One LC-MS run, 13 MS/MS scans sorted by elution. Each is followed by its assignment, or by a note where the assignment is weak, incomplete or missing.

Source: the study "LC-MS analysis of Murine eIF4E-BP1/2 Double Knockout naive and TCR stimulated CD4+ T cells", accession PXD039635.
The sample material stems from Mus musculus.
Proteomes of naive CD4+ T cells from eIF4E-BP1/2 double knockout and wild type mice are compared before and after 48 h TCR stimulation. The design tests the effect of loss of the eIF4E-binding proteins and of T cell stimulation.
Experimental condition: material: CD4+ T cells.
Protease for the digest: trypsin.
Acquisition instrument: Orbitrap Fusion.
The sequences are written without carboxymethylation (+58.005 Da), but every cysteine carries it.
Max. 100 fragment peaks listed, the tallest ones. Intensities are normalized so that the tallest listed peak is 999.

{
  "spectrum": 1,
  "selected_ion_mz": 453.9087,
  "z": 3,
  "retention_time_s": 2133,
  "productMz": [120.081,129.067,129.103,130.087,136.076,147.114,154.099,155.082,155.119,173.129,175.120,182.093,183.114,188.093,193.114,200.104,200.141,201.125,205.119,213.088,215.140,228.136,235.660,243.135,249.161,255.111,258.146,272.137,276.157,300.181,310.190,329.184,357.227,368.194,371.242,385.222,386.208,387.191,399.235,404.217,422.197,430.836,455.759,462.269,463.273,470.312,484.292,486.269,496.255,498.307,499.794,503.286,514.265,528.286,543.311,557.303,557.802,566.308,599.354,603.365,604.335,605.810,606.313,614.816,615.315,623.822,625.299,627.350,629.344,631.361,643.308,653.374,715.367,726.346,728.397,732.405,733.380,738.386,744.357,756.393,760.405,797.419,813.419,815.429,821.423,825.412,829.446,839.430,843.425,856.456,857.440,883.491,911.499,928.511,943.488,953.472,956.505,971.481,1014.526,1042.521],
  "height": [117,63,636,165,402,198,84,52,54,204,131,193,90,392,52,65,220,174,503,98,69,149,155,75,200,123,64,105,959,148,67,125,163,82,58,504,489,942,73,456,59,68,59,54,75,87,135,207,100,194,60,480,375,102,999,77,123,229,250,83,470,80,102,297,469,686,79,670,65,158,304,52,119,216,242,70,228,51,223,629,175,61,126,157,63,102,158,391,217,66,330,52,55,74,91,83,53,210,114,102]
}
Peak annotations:
- 147.114: y1 +K
- 404.217: y3 +EQ
- 503.286: y4 +V
- 623.822: y10^2
- 243.135: b2 +LE
- 399.235: b3 +R
- 599.354: b5 +LS
- 300.181: b5^2
- 728.397: b6 +E
- 857.440: b7 +E
- 956.505: b8 +V
- 129.103: y1-H2O
- 130.087: y1-NH3
- 258.146: y2-NH3
- 386.208: y3-H2O
- 387.191: y3-NH3
- 614.816: y10-H2O^2
- 839.430: b7-H2O
- 215.140: a2
- 371.242: a3
- 829.446: a7
- 928.511: a8
- 357.227: internal RLS
- 486.269: internal ERLS
Sequence: LERLSEEVEQK (confidence 0.90); alternatively LERLSEEVQEK (confidence 0.10)
The peaks leave doubt about the order of one residue pair.
Probably mixed in: RLDVFEK/2 at m/z 453.76, with y2 276.157, b3 385.222, b4 484.292, b5 631.361, b6 760.405

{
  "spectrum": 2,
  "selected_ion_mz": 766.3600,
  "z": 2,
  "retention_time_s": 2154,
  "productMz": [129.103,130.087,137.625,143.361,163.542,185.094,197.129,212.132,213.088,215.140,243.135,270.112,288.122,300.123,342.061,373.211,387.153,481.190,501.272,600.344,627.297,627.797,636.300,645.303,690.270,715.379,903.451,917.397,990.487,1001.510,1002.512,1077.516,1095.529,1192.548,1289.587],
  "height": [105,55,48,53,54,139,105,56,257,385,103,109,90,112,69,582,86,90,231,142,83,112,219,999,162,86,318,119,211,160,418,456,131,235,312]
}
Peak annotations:
- 373.211: y3 +PEK
- 501.272: y5 +GA
- 600.344: y6 +V
- 715.379: y7 +D
- 903.451: y9 +ST
- 990.487: y10 +S
- 1077.516: y11 +S
- 1192.548: y12 +D
- 1289.587: y13 +P
- 645.303: y13^2
- 243.135: b2 +EL
- 129.103: y1-H2O
- 130.087: y1-NH3
- 636.300: y13-H2O^2
- 215.140: a2
- 185.094: internal PD-CO
- 213.088: internal PD
- 300.123: internal PDS
- 387.153: internal PDSS
Sequence: ELPDSSSTDVGAPEK (confidence 0.99)

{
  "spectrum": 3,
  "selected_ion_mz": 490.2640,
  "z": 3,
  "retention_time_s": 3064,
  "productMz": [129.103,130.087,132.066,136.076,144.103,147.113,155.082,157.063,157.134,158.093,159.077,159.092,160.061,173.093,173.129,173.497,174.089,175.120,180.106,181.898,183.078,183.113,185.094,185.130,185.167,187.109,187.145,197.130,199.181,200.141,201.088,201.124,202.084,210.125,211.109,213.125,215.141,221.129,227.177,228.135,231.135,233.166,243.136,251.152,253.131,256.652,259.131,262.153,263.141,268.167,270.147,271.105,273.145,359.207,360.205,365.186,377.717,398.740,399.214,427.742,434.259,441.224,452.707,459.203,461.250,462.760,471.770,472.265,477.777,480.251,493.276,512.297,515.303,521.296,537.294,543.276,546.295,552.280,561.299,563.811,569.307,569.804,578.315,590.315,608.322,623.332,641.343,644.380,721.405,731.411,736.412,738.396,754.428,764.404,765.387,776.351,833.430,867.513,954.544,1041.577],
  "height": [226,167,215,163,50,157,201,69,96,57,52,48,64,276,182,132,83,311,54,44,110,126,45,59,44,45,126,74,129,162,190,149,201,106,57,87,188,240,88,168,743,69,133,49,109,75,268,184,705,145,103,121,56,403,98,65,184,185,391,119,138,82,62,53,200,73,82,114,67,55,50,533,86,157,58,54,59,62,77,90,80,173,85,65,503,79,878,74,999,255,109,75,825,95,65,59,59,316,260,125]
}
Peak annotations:
- 175.120: y1 +R
- 262.153: y2 +S
- 399.214: y3 +H
- 512.297: y4 +I
- 256.652: y4^2
- 641.343: y5 +E
- 754.428: y6 +L
- 377.717: y6^2
- 867.513: y7 +L
- 434.259: y7^2
- 954.544: y8 +S
- 477.777: y8^2
- 1041.577: y9 +S
- 521.296: y9^2
- 578.315: y10^2 +N
- 201.088: b2 +EA
- 158.093: y1-NH3
- 623.332: y5-H2O
- 736.412: y6-H2O
- 569.307: y10-H2O^2
- 569.804: y10-NH3^2
- 183.078: b2-H2O
- 173.093: a2
Sequence: EAINSSLLEIHSR (confidence 0.99)

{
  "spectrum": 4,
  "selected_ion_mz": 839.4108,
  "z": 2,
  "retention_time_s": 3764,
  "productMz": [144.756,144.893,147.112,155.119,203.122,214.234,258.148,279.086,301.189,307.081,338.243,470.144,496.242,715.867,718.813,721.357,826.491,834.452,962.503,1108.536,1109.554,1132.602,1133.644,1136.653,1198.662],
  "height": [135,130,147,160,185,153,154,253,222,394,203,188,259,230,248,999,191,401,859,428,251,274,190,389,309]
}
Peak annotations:
- 147.112: y1 +K
- 496.242: y4 +YGE
- 721.357: y6 +PQ
- 834.452: y7 +L
- 962.503: y9 +GA
- 1132.602: y11 +GL
- 258.148: y2-H2O
- 203.122: a2
Sequence: VMEDAGLGALPQYGEK (confidence 0.90)

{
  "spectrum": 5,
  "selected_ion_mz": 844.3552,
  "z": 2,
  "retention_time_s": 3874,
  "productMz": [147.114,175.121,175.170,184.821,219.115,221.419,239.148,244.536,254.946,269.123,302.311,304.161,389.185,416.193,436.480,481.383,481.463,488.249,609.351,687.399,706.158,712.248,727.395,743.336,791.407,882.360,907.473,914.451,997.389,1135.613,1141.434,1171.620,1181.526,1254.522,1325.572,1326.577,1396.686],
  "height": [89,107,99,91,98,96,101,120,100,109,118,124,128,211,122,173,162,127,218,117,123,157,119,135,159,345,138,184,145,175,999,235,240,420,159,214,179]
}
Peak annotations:
- 175.121: y1 +R
- 712.248: y5
- 882.360: y7 +GL
- 997.389: y8 +D
- 1141.434: y10 +GS
- 1254.522: y11 +I
- 1325.572: y12 +A
- 416.193: b5-H2O
- 1326.577: y12 isotope
Sequence: GSAFAIGSDGLCCQSR (confidence 0.90)

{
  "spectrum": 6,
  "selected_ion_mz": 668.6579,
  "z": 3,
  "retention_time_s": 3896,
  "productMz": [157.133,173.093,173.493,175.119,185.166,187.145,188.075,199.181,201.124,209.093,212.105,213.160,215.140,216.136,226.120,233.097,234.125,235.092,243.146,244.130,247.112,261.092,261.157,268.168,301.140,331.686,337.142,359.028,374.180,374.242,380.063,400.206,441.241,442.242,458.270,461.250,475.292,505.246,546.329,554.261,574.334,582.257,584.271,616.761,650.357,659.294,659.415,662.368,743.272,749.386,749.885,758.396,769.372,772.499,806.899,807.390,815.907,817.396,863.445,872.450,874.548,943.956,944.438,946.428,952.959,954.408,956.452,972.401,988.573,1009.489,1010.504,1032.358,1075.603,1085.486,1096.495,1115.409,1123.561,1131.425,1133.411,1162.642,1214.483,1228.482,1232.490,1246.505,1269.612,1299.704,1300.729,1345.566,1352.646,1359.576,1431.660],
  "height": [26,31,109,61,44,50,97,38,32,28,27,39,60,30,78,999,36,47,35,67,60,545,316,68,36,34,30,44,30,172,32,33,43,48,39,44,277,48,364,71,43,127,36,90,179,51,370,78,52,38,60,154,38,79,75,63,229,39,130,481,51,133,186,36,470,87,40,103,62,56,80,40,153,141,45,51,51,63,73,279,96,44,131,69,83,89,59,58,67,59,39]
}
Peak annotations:
- 261.157: y2 +NK
- 374.242: y3 +L
- 475.292: y4 +T
- 546.329: y5 +A
- 659.415: y6 +L
- 772.499: y7 +L
- 988.573: y9 +DT
- 1075.603: y10 +S
- 1162.642: y11 +S
- 1299.704: y12 +H
- 650.357: y12^2
- 758.396: y14^2 +SE
- 815.907: y15^2 +D
- 872.450: y16^2 +I
- 952.959: y17^2 +C
- 261.092: b2 +VC
- 374.180: b3 +I
- 1131.425: b10
- 1232.490: b11 +T
- 1345.566: b12 +L
- 243.146: y2-H2O
- 244.130: y2-NH3
- 458.270: y4-NH3
- 749.386: y14-H2O^2
- 749.885: y14-NH3^2
- 806.899: y15-H2O^2
- 807.390: y15-NH3^2
- 863.445: y16-H2O^2
- 943.956: y17-H2O^2
- 944.438: y17-NH3^2
- 1214.483: b11-H2O
- 233.097: a2
- 173.093: internal AT
- 187.145: internal TL-CO
- 215.140: internal TL
Sequence: VCIDSEHSSDTLLATLNK (confidence 0.99)

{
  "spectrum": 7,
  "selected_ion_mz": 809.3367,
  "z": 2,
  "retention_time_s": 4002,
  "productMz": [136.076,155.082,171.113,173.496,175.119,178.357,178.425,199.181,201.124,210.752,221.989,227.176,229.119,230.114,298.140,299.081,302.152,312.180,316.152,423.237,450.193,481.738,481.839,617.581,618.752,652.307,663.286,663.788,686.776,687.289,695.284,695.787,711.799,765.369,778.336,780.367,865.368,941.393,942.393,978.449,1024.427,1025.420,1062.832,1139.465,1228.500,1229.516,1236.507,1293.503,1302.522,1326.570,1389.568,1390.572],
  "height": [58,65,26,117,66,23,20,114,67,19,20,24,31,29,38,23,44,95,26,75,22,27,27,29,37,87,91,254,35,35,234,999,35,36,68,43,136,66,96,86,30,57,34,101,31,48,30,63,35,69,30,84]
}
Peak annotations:
- 175.119: y1 +R
- 312.180: y2 +H
- 778.336: y6
- 865.368: y7 +S
- 978.449: y8 +L
- 1139.465: y9 +C
- 1302.522: y10 +Y
- 1389.568: y11 +S
- 695.284: y11^2
- 229.119: b2 +DL
- 316.152: b3 +S
- 686.776: y11-NH3^2
- 298.140: b3-H2O
- 201.124: a2
- 136.076: immonium Y
Sequence: DLSYCLSGMYDHR (confidence 0.99)

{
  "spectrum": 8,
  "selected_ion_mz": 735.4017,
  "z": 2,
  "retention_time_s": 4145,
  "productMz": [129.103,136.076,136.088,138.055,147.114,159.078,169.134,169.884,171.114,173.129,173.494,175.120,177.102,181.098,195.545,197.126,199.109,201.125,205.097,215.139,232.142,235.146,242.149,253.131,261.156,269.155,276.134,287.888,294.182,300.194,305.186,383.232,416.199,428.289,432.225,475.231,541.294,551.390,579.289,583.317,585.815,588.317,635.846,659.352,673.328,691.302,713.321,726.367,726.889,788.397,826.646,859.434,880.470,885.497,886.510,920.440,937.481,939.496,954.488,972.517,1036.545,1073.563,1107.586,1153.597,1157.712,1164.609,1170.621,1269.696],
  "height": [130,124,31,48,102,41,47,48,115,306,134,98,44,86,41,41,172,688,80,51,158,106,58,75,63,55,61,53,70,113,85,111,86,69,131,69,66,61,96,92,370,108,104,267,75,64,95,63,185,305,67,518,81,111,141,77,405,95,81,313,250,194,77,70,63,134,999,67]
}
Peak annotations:
- 175.120: y1 +R
- 232.142: y2 +G
- 475.231: y4 +QD
- 588.317: y5 +I
- 659.352: y6 +A
- 788.397: y7 +E
- 859.434: y8 +A
- 972.517: y9 +L
- 1073.563: y10 +T
- 1170.621: y11 +P
- 585.815: y11^2
- 1269.696: y12 +V
- 201.125: b2 +TV
- 300.194: b3 +V
- 1153.597: y11-NH3
- 173.129: a2
- 726.889: prec-NH3^2
- 171.114: internal PT-CO
- 181.098: internal PT-H2O
- 199.109: internal PT
- 215.139: internal TL
- 383.232: internal PTLA
- 583.317: internal PTLAEA
Sequence: TVVPTLAEAIQDGR (confidence 0.99)

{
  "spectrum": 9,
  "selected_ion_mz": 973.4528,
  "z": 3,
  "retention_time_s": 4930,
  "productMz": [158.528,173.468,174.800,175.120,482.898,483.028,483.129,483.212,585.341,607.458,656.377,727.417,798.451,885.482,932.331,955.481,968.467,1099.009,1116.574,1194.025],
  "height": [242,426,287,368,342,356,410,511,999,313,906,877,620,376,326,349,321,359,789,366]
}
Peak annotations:
- 175.120: y1 +R
- 585.341: y5
- 656.377: y6 +A
- 727.417: y7 +A
- 798.451: y8 +A
- 885.482: y9 +S
- 1116.574: y12 +GSS
- 955.481: y10-NH3
Sequence: DNFGSSFSAAPYVSSDGLGSSSAAAPLEAR (confidence 0.60)

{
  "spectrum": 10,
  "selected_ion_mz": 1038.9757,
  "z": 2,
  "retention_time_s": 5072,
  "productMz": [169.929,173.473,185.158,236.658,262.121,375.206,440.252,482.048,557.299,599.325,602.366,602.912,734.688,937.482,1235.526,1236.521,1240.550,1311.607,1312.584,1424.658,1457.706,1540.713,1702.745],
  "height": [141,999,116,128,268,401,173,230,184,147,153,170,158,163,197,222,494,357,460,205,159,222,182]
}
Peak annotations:
- 1240.550: y11
- 262.121: b2 +NF
- 375.206: b3 +L
Sequence: NFLYDIAGCSGNFTVQNR (confidence 0.60)

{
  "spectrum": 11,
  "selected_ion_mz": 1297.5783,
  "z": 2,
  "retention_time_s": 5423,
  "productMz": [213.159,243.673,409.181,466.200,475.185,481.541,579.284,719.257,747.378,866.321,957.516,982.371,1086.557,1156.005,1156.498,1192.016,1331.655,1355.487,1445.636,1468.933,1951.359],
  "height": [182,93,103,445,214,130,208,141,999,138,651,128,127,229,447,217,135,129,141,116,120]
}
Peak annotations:
- 409.181: y3 +TCK
- 466.200: y4 +G
- 579.284: y5 +I
- 747.378: y7 +PA
- 957.516: y9 +PL
- 1086.557: y10 +E
- 1445.636: y13 +DDE
- 1156.005: y20^2
- 213.159: b2 +VL
- 475.185: internal PDFD
- 719.257: internal PDFDDE
- 1156.498: y20^2 isotope
Sequence: VLAPDFDDEFDDEEPLPAIGTCK (confidence 0.90)

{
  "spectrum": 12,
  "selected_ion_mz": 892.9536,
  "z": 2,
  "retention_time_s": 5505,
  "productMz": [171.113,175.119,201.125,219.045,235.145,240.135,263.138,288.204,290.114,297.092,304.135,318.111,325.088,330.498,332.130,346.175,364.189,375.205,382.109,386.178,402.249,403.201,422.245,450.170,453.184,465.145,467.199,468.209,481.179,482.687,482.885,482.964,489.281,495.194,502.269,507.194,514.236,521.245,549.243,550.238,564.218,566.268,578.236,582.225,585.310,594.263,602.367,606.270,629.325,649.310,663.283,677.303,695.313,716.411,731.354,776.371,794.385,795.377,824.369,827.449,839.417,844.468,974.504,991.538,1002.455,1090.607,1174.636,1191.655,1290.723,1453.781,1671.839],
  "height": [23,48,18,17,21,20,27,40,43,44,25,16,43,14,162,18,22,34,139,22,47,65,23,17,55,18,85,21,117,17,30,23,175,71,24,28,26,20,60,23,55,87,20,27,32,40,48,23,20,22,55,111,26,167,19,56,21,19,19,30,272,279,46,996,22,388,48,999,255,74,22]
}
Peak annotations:
- 175.119: y1 +R
- 288.204: y2 +L
- 402.249: y3 +N
- 489.281: y4 +S
- 602.367: y5 +I
- 716.411: y6 +N
- 844.468: y7 +Q
- 991.538: y8 +F
- 1090.607: y9 +V
- 1191.655: y10 +T
- 1290.723: y11 +V
- 1453.781: y12 +Y
- 1671.839: y14 +GC
- 171.113: b2 +IG
- 332.130: b3 +C
- 495.194: b4 +Y
- 594.263: b5 +V
- 695.313: b6 +T
- 794.385: b7 +V
- 827.449: y7-NH3
- 974.504: y8-NH3
- 1174.636: y10-NH3
- 677.303: b6-H2O
- 776.371: b7-H2O
- 304.135: a3
- 467.199: a4
- 566.268: a5
- 201.125: internal VT
- 219.045: internal GC
- 235.145: internal YV-CO
- 263.138: internal YV
- 297.092: internal CY-CO
- 325.088: internal CY
- 364.189: internal YVT
- 375.205: internal VFQ
- 382.109: internal GCY
- 481.179: internal GCYV
Sequence: IGCYVTVFQNISNLR (confidence 0.99)

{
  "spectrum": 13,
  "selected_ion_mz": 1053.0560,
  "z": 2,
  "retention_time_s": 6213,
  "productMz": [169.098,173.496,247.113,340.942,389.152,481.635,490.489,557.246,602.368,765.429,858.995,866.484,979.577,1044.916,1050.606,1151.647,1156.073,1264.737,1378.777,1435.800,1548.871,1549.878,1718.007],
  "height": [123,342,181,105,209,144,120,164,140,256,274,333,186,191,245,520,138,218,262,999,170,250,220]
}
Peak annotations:
- 602.368: y5
- 765.429: y6 +Y
- 866.484: y7 +T
- 979.577: y8 +L
- 1050.606: y9 +A
- 1151.647: y10 +T
- 1264.737: y11 +L
- 1378.777: y12 +N
- 1435.800: y13 +G
- 1548.871: y14 +L
- 858.995: y16^2 +PA
- 389.152: b3 +CLN
- 557.246: b5 +PA
- 247.113: a2
- 169.098: internal PA
- 1549.878: y14 isotope
Sequence: CLNPALGNLTALTYLNLSR (confidence 0.99)